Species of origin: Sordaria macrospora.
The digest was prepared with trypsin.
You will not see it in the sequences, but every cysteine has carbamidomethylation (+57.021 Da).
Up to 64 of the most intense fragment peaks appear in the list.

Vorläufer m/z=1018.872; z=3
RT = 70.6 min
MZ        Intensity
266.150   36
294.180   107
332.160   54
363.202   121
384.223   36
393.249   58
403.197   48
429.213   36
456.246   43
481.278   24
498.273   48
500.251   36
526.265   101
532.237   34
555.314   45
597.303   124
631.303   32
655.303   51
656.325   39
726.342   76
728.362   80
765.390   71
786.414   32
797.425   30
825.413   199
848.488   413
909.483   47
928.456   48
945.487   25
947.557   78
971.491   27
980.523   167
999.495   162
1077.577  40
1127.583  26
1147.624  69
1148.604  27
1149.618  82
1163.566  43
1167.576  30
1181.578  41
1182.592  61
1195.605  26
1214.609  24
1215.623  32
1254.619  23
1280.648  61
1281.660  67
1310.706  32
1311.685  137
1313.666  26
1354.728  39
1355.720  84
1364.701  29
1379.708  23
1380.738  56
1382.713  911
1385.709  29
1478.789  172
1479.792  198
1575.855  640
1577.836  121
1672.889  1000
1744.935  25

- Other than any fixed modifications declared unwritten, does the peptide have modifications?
  No, there is none to report.

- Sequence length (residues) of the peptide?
  30 residues in total.

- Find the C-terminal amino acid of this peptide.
  K, lysine.

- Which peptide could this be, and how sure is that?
  KSPAPPPAYAPAYAPPPAYEAVPTSAVVFK
Match probability: 0.99
Also possible: n/a

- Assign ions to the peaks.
  y16 (1672.89); b14 (1382.71); y15 (1575.86); y8 (848.49); b15 (1479.79); y14 (1478.79); b10 (980.52); b13 (1311.69); int. PPPAYA (597.30); int. PAPP (363.20); y2 (294.18); int. PPPAY (526.27); y9 (947.56); y11 (1147.62); y3 (393.25); int. PAY (332.16); int. PAYA (403.20); b9 (909.48); int. PTSAVV (555.31); int. PTSAV (456.25); b11 (1077.58); int. PPAYA (500.25); int. PPAY (429.21); int. PAP (266.15); b4 (384.22); int. PAYEA (532.24); y12 (1310.71); b14-H2O (1364.70); b12 (1148.60); b18 (1744.94); b19-H2O(2+) (945.49); b5 (481.28)

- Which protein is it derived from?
  dolichyl-phosphate-mannose--protein mannosyltransferase (SMACR_06805, A0A8S8ZM15), residues 7 to 36.

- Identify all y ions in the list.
  y2, y3, y8, y9, y11, y12, y14, y15 and y16.